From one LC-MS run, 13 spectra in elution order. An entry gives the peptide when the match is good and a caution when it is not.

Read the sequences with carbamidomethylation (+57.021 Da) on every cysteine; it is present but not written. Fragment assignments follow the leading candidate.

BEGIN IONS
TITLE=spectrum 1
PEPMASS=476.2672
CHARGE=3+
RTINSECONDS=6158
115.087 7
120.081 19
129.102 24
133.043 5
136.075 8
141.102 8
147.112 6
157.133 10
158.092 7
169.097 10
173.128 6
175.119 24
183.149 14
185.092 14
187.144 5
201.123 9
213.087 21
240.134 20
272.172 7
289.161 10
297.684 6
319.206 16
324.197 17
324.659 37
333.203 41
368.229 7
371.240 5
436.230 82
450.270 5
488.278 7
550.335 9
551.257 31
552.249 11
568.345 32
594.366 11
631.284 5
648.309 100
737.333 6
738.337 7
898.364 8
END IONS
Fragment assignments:
120.081	imm F
141.102	internal-PA-28
158.092	y1-17
169.097	internal-PA
173.128	a2
175.119	y1
185.092	internal-PD-28
201.123	b2
213.087	internal-PD
240.134	internal-PAA
289.161	y3
324.197	b7-18(2+)
324.659	y6(2+)
333.203	b7(2+)
368.229	internal-KPAA
436.230	y4
450.270	internal-PAAPI
550.335	b6-18
551.257	y5
568.345	b6
631.284	y6-17
648.309	y6
Top hit: LSKPAAPIPDFGGR isolated at M+1
Estimated confidence: almost certain, 99%
Share of listed intensity explained: 76%; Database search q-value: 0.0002; Measured neutral mass: 1425.780 Da (M+1 peak); Order not fixed by the main ion series: L1-S2, K3-A6

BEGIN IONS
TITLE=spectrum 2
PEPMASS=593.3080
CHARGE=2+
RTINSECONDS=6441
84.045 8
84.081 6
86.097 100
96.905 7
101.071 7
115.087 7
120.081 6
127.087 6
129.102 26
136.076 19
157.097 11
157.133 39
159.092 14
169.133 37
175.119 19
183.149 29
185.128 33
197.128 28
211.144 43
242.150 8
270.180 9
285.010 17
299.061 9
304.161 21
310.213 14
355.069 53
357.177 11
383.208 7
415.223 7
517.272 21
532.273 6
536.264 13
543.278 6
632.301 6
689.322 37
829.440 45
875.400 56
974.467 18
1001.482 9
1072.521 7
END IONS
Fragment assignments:
86.097	imm L/I
159.092	imm W
169.133	internal-PV-28
175.119	y1
183.149	a2
197.128	internal-PV
211.144	b2
310.213	b3
383.208	internal-PVW
517.272	y5
536.264	y10(2+)
632.301	y6
689.322	y7
875.400	y8
974.467	y9
Top hit: LPVWGDGSPTR isolated at M+1
Estimated confidence: almost certain, 99%
Share of listed intensity explained: 54%; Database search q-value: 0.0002; Measured neutral mass: 1184.601 Da (M+1 peak); Order not fixed by the main ion series: G7-T10

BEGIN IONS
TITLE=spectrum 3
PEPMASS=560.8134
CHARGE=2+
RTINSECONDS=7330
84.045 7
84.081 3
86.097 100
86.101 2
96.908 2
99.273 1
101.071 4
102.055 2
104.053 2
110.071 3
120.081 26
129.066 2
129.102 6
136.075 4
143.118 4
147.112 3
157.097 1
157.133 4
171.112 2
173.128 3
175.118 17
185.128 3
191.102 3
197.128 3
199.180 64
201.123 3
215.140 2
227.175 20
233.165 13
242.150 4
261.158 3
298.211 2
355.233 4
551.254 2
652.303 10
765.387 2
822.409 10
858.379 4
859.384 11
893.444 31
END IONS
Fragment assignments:
86.097	imm L/I
101.071	internal-AG-28
120.081	imm F
129.066	internal-AG
143.118	internal-GL-28
157.133	internal-IA-28
171.112	internal-GL
175.118	y1
185.128	internal-IA
197.128	internal-LT-18
199.180	a2
215.140	internal-LT
227.175	b2
242.150	internal-IAG
298.211	b3
355.233	b4
551.254	y4
652.303	y5
765.387	y6
822.409	y7
893.444	y8
Top hit: IIAGLTNFDR isolated at M+1
Estimated confidence: almost certain, 99%
Share of listed intensity explained: 81%; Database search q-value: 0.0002; Measured neutral mass: 1119.612 Da (M+1 peak); Order not fixed by the main ion series: N7-D9

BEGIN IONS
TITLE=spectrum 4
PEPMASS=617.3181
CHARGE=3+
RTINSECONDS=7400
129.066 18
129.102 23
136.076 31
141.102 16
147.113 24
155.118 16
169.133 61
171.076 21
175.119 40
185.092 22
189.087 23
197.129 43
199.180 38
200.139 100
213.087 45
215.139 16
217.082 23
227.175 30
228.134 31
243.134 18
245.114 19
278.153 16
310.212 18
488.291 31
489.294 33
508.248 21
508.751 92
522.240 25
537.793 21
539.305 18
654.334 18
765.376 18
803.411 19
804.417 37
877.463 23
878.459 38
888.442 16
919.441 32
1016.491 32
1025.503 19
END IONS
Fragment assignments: -
Top hit: no peptide assigned
Measured neutral mass: 1848.932 Da

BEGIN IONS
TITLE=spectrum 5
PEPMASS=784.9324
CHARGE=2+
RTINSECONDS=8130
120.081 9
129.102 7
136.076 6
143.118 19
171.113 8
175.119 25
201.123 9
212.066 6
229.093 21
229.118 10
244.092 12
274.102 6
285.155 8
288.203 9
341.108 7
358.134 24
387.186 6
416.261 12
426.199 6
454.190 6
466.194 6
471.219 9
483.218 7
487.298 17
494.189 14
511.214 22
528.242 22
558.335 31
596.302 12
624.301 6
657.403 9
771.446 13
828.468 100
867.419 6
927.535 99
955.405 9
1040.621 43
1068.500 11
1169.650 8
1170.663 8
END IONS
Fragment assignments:
175.119	y1
285.155	b3
511.214	b5-17
528.242	b5
624.301	b6-17
927.535	y8
1040.621	y9
Top hit: QVGQDIQPLTLAER isolated at M+1
Estimated confidence: about even, 55%
Measured neutral mass: 1567.850 Da (M+1 peak)

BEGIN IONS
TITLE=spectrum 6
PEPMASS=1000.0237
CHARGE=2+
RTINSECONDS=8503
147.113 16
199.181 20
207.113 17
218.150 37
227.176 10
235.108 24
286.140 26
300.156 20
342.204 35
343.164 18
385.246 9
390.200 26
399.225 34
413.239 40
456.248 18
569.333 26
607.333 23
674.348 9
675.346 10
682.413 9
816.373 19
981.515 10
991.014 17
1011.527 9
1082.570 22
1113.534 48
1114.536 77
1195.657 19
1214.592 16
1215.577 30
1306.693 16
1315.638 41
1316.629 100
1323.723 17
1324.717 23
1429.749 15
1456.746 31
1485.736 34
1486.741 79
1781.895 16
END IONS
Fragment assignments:
147.113	y1
207.113	a2
218.150	y2
235.108	b2
343.164	internal-VGDA
390.200	y4
674.348	y7
675.346	b6
991.014	precursor-17(2+)
1011.527	y10
1082.570	y11
1195.657	y12
1306.693	b12-18
1323.723	y13
1324.717	b12
Top hit: SFINNVQLASHLANVGDAK isolated at M+1
Estimated confidence: almost certain, 98%
Share of listed intensity explained: 26%; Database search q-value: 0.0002; Measured neutral mass: 1998.033 Da (M+1 peak); Order not fixed by the main ion series: S1-F2, I3-V6, S10-L12, A13-V15, G16-D17

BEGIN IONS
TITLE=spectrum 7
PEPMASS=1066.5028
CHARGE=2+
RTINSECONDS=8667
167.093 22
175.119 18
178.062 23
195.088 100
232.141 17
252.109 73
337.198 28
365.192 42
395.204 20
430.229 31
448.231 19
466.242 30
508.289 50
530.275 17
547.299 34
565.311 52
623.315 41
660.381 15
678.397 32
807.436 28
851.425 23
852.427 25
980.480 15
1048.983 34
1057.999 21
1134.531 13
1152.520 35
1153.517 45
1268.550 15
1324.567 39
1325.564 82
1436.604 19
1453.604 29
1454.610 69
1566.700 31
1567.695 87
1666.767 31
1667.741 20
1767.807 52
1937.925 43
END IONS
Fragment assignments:
167.093	a2
175.119	y1
195.088	b2
232.141	y2
252.109	b3
337.198	a4
365.192	b4
395.204	y3
448.231	b5-18
466.242	b5
508.289	y4
547.299	b6-18
565.311	b6
623.315	y5
660.381	b7-18
678.397	b7
807.436	b8
851.425	y7
852.427	y7 13C
1152.520	y10
1153.517	y10 13C
1324.567	y12
1325.564	y12 13C
1453.604	y13
1454.610	y13 13C
1566.700	y14
1567.695	y14 13C
Top hit: GHGLTVLEGDGEDIDDLYGR isolated at M+1
Estimated confidence: almost certain, 99%
Share of listed intensity explained: 77%; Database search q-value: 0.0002; Measured neutral mass: 2130.991 Da (M+1 peak); Order not fixed by the main ion series: G1-H2, G9-D10, G11-D13, I14-D15

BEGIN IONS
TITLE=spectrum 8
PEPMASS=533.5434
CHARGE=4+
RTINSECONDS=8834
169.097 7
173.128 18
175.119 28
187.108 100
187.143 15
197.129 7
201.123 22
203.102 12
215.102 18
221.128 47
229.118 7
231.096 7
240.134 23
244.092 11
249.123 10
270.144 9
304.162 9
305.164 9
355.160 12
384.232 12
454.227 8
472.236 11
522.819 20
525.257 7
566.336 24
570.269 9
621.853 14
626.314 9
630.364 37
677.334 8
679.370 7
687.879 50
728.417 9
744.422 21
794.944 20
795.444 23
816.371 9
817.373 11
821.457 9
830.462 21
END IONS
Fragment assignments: -
Top hit: unassigned
Measured neutral mass: 2130.144 Da

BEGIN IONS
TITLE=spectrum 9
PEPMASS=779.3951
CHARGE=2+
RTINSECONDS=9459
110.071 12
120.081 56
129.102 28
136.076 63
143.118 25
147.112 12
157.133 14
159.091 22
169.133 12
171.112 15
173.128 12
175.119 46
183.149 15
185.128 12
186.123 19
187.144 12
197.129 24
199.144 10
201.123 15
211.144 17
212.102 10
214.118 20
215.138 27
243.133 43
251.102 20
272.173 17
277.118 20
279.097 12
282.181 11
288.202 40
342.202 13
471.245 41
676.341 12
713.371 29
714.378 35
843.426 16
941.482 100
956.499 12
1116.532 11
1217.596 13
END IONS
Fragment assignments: -
Top hit: unidentified
Measured neutral mass: 1556.776 Da

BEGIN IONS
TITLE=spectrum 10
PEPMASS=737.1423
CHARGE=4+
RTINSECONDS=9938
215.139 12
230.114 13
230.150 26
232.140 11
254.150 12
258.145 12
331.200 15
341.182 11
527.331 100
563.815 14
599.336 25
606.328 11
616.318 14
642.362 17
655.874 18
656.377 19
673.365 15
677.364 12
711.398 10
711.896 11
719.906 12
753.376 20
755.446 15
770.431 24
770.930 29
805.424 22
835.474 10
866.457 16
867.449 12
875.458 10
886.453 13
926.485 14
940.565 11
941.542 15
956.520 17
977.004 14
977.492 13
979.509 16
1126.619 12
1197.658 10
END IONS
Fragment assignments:
215.139	internal-TL
230.114	internal-TQ
230.150	b2
232.140	y2
331.200	b3
527.331	y5
563.815	y11(2+)
599.336	y12(2+)
642.362	y6
655.874	y13(2+)
656.377	y13(2+) 13C
711.398	y14-17(2+)
711.896	y14-17(2+) 13C
719.906	y14(2+)
753.376	b14(2+)
755.446	y7
770.431	y15(2+)
770.930	y15(2+) 13C
886.453	b8
940.565	y9
1126.619	y11
1197.658	y12
Top hit: TKTPTLDEFGSNLTQLAGEGKLDPVVGR isolated at M+2
Estimated confidence: highly likely, 85%
Other possibilities: TKTPTLDEFGSN[+0.9840]LTQLAGEGKLDPVVGR isolated at M+1, less likely, 5%
Deamidation and a 13C precursor both add about 1 Da.
Share of listed intensity explained: 64%; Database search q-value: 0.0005; Measured neutral mass: 2944.540 Da (M+2 peak); Order not fixed by the main ion series: T1-K2, P4-E8, F9-L13, G18-E19, G20-K21, P24-V26, G27-R28

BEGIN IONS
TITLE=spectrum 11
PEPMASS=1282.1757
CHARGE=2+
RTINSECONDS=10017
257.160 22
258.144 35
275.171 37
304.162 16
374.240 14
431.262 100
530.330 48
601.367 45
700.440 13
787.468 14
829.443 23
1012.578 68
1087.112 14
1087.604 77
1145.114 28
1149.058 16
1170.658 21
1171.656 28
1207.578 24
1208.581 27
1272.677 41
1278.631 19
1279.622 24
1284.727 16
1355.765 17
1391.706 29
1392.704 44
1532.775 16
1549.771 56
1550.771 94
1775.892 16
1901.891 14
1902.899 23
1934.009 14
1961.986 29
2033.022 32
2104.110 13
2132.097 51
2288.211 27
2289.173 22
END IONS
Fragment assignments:
257.160	y2-18
258.144	y2-17
275.171	y2
374.240	y3
431.262	y4
530.330	y5
601.367	y6
700.440	y7
787.468	y8
2289.173	b23
Top hit: CLN[+0.9840]GLKETYLALGTPGSSVAVGVQK
Estimated confidence: about even, 50%
Other possibilities: CLNGLKETYLALGTPGSSVAVGVQK isolated at M+1, about even, 40%
Deamidation and a 13C precursor both add about 1 Da.
Measured neutral mass: 2562.337 Da

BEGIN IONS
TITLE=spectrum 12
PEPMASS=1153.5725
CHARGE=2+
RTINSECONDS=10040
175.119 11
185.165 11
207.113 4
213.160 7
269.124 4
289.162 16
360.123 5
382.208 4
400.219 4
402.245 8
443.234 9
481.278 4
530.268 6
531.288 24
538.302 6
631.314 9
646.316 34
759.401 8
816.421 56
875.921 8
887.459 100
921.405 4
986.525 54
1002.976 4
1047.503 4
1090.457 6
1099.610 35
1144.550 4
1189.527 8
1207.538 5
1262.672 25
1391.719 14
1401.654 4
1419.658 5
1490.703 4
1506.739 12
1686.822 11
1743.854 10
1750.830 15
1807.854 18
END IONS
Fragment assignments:
175.119	y1
185.165	a2
213.160	b2
289.162	y2
360.123	internal-PM[+15.9949]D
402.245	y3
481.278	b6-18
531.288	y4
538.302	b7-18
646.316	y5
759.401	y6
816.421	y7
875.921	y15(2+)
887.459	y8
986.525	y9
1002.976	y19-18(2+)
1047.503	y20(2+)
1099.610	y10
1189.527	b12-18
1207.538	b12
1262.672	y11
1391.719	y12
1506.739	y13
1686.822	y15-64
1743.854	y16-64
1750.830	y15
1807.854	y16
Top hit: LVAGGTGPM[+15.9949]DEYLVAGIDEINR
Estimated confidence: almost certain, 99%
Share of listed intensity explained: 89%; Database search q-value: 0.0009; Measured neutral mass: 2305.130 Da; Order not fixed by the main ion series: L1-V2, A3-T6, P8-M9

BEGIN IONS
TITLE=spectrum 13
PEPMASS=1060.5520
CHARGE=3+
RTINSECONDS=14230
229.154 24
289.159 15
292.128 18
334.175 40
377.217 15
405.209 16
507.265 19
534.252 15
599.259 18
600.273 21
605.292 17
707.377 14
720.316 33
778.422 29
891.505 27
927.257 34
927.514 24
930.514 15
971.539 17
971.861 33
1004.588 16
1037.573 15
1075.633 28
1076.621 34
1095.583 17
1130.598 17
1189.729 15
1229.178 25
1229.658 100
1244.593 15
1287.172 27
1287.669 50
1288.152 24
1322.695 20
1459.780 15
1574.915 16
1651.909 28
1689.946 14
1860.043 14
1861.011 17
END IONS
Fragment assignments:
289.159	y3
292.128	internal-GYA
334.175	b3
377.217	a4
405.209	b4
507.265	y5
534.252	b5
605.292	b6
707.377	y7
720.316	b7
778.422	y8
891.505	y9
1004.588	y10
1075.633	y11
Top hit: LGYAEADPTADVDGLDAADKIAILASLAFGGR isolated at M+3
Estimated confidence: highly likely, 90%
Share of listed intensity explained: 32%; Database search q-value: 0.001; Measured neutral mass: 3178.634 Da (M+3 peak); Order not fixed by the main ion series: L1-Y3, P8-I21, S26-L27, A28-F29, G30-R32

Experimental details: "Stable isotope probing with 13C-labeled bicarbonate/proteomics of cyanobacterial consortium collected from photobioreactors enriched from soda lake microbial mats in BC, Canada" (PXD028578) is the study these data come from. Stable isotope probing with 13C-bicarbonate combined with metaproteomics was used to follow carbon transfer from the cyanobacterium Candidatus Phormidium alkaliphilum to heterotrophic members of an alkaliphilic soda-lake consortium. Cultures from a stirred photobioreactor received 2% 13C bicarbonate under a 16:8 h light:dark cycle. Samples were taken initially and at the end of each day and night over two days. The digest was prepared with trypsin. Instrument: Q Exactive; fragmentation: HCD.